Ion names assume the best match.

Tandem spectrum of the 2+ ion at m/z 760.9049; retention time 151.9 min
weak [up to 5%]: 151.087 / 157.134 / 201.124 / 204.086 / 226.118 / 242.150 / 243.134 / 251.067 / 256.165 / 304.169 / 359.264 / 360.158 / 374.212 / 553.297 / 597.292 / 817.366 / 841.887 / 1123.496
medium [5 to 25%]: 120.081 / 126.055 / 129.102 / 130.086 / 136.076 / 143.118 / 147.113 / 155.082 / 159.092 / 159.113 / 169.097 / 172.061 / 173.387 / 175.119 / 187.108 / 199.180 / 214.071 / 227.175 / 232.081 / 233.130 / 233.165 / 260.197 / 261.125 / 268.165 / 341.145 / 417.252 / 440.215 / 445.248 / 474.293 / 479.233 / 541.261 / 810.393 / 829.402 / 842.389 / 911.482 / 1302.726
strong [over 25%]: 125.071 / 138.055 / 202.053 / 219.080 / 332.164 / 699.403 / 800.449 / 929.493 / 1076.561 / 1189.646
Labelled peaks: {"immonium F": 120.08, "y1-H2O": 129.10, "y1-NH3": 130.09, "y1": 147.11, "b2-CH4SO": 155.08, "int(LL-CO)": 199.18, "b2": 219.08, "int(PQ)": 226.12, "int(LL)": 227.18, "int(M(ox)L-CO)": 233.13, "y2": 260.20, "int(M(ox)L)": 261.13, "b3-CH4SO": 268.17, "a3": 304.17, "b3": 332.16, "int(PQD)": 341.15, "y3": 359.26, "int(M(ox)LL)": 374.21, "a4": 417.25, "int(PQDV)": 440.22, "b4": 445.25, "y4": 474.29, "int(PQDVL)": 553.30, "y6": 699.40, "y7": 800.45, "y8-H2O": 911.48, "y8": 929.49, "y9": 1076.56, "y10": 1189.65, "y11": 1302.73}
Leading candidate: AM(ox)LLFETPQDVLK [99%]
Modifications: oxidation on M2
Formula: C69H113N15O21S
Calculated monoisotopic mass: 1519.7956 Da
Explained intensity: 66%
Bond coverage: 10 of 12

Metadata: Label-free metaproteomics of stool microbes from healthy volunteers and ulcerative colitis patients, run in parallel with 16S rRNA sequencing, to find proteins differing between the groups. A subset of samples was also enriched with a biotinylated fluorophosphonate probe to profile active serine hydrolases. Experimental condition: organism: human gut microbiota; material: fecal microbes (stool). Proteolytic enzyme: trypsin. Fragmentation: HCD; instrument: Orbitrap Fusion.